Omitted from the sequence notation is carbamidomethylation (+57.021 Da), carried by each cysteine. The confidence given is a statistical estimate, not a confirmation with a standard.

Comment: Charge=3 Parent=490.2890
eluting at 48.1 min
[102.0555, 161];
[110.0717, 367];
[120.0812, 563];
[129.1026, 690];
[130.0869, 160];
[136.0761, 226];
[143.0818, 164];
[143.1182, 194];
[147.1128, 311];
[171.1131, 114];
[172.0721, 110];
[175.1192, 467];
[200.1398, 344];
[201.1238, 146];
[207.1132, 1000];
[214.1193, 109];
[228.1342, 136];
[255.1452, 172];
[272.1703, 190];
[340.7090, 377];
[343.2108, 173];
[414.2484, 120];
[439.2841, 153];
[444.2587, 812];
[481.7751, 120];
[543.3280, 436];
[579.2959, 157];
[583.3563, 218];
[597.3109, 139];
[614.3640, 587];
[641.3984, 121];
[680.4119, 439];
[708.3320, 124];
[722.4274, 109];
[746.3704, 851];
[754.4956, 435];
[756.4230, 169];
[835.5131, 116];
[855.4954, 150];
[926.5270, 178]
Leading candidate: KKAELEGVAVTAPR [0.99]
Calculated mass: 1467.8409 Da; Precursor error: +2.9 ppm; Explained intensity: 38%; Backbone bonds with an ion: 8 of 13; Protein match: Coiled-coil domain-containing protein 9 (CCDC9, Q9Y3X0); Protein positions: 43-56; Order taken from the database: A3-G7
Peaks accounted for:
102.0555,immonium E
129.1026,b2^2+
175.1192,y1
214.1193,y4-NH3^2+
228.1342,internal GVA
255.1452,y2-NH3
272.1703,y2
343.2108,y3
444.2587,y4
543.3280,y5
614.3640,y6
756.4230,b7
855.4954,b8
926.5270,b9

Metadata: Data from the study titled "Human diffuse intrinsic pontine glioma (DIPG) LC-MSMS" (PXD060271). Organism(s): Homo sapiens. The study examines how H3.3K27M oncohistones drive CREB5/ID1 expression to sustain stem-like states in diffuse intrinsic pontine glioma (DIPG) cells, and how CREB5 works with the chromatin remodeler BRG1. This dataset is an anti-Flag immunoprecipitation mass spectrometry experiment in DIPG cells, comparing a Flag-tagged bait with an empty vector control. Sample conditions: material: cells; extract: anti-Flag immunoprecipitation. Enzymatic digestion was performed using trypsin. Acquisition: HCD on Q Exactive HF.